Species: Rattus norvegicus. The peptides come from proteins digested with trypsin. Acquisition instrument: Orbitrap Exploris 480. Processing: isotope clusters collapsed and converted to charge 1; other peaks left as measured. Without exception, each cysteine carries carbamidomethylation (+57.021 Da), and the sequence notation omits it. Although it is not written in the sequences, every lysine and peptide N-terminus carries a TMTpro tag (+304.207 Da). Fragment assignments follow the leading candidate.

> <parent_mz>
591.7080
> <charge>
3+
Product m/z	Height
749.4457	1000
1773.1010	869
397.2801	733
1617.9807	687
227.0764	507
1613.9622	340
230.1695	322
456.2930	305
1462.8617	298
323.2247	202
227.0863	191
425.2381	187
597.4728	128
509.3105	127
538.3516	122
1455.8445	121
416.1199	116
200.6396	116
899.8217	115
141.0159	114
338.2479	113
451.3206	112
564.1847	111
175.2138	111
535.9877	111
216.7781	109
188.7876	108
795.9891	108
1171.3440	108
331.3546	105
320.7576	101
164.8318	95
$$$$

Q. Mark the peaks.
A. {"y1 +K": 451.3206, "y2 +S": 538.3516, "y4 +PN": 749.4457, "b3 2+ +KSS": 456.2930, "parent": 1773.1010}

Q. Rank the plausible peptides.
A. KSSLPNSK
Posterior probability: 0.98
Next best: n/a

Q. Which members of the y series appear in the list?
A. y1, y2 and y4.

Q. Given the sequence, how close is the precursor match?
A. The calculated m/z is 591.7065, so the error is +2.5 ppm.

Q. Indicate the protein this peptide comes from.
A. protein-tyrosine-phosphatase (Ptprd, A0ABK0LD14), residues 1304 to 1311.